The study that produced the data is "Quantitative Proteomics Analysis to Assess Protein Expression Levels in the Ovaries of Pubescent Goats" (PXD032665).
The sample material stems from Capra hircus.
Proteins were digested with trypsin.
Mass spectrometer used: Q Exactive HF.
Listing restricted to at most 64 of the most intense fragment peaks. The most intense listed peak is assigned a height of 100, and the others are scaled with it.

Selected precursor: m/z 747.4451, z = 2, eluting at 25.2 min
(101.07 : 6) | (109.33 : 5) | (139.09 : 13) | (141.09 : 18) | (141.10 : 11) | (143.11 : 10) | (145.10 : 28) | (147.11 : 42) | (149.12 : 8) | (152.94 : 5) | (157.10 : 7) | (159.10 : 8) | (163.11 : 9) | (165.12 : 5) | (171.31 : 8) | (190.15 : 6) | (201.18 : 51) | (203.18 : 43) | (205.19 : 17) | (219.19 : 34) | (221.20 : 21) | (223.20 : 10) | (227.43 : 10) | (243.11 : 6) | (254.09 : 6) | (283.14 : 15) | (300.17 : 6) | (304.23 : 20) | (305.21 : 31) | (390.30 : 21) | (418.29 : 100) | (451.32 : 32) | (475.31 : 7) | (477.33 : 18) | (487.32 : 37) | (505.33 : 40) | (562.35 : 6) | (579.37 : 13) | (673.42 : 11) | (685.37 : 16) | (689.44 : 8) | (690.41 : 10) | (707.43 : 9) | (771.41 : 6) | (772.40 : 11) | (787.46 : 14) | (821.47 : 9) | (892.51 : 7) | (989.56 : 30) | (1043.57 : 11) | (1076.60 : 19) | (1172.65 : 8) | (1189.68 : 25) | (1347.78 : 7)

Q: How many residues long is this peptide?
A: The peptide has 8 residues.

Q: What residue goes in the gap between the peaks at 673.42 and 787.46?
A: The distance between the peaks is 114.04, which fits the residue mass of asparagine (N), 114.04.

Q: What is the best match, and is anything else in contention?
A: (itraq8)-LSPANQQK(itraq8)
Conf.: 99%

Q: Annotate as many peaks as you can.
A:
  101.07 imm Q
  283.14 internal PAN
  305.21 intact tag
  390.30 a_1+
  418.29 b_1+
  451.32 y_1+
  477.33 a_2+
  487.32 b_2-H2O+
  505.33 b_2+
  562.35 y_2-NH3+
  579.37 y_2+
  673.42 b_4+
  690.41 y_3-NH3+
  707.43 y_3+
  787.46 b_5+
  821.47 y_4+
  892.51 y_5+
  989.56 y_6+
  1043.57 b_7+
  1076.60 y_7+